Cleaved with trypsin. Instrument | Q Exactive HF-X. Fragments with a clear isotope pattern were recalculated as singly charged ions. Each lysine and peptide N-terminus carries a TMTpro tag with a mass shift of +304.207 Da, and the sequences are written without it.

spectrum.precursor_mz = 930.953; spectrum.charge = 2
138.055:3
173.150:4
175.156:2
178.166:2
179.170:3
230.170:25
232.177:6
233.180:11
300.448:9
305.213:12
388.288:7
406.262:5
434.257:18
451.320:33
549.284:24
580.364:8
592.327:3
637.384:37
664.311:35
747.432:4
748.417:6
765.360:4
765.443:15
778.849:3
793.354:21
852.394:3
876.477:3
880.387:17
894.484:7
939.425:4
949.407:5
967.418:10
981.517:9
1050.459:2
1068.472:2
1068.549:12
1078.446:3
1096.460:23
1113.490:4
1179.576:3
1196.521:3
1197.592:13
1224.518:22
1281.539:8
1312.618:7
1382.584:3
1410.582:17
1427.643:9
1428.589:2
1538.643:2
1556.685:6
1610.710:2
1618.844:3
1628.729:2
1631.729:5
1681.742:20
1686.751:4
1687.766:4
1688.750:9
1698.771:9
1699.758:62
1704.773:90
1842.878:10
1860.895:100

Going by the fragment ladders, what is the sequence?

The precursor's neutral mass is 1859.891 Da, given m/z 930.953 and charge 2+.

In the y series, reading runs from the C-terminus and begins at water plus a proton (19.018):
y1 451.320: +432.302 = K(+304.21)
y2 580.364: +129.044 = E
y3 637.384: +57.020 = G
y4 765.443: +128.059 = Q
y5 894.484: +129.041 = E
y6 981.517: +87.033 = S
y7 1068.549: +87.032 = S
y8 1197.592: +129.043 = E
y9 1312.618: +115.026 = D
y10 1427.643: +115.025 = D
Subtracting the last y ion from MH+: 433.26 = E with the terminal +304.21

b series, read from the N-terminus, starting from a proton (1.007):
b1 434.257: +433.250 = E with the terminal +304.21
b2 549.284: +115.027 = D
b3 664.311: +115.027 = D
b4 793.354: +129.043 = E
b5 880.387: +87.033 = S
b6 967.418: +87.031 = S
b7 1096.460: +129.042 = E
b8 1224.518: +128.058 = Q
b9 1281.539: +57.021 = G
b10 1410.582: +129.043 = E
Taking water and the last b ion from MH+ leaves 432.31 = K(+304.21)

Answer: the peptide is EDDESSEQGEK, with calculated mass 1859.888 Da.

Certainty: 0.99
Peak annotations:
1860.895,parent
637.384,y3
664.311,b3
451.320,y1
549.284,b2
1096.460,b7
1224.518,b8
793.354,b4
434.257,b1
880.387,b5
1410.582,b10
765.443,y4
1197.592,y8
305.213,cleaved tag
1068.549,y7
967.418,b6
1427.643,y10
981.517,y6
580.364,y2
1281.539,b9
894.484,y5
1312.618,y9
748.417,y4-NH3
949.407,b6-H2O
406.262,a1
747.432,y4-H2O
765.360,a4
939.425,a6
1382.584,a10
1179.576,y8-H2O
1196.521,a8
1078.446,b7-H2O
876.477,y5-H2O
852.394,a5
1068.472,a7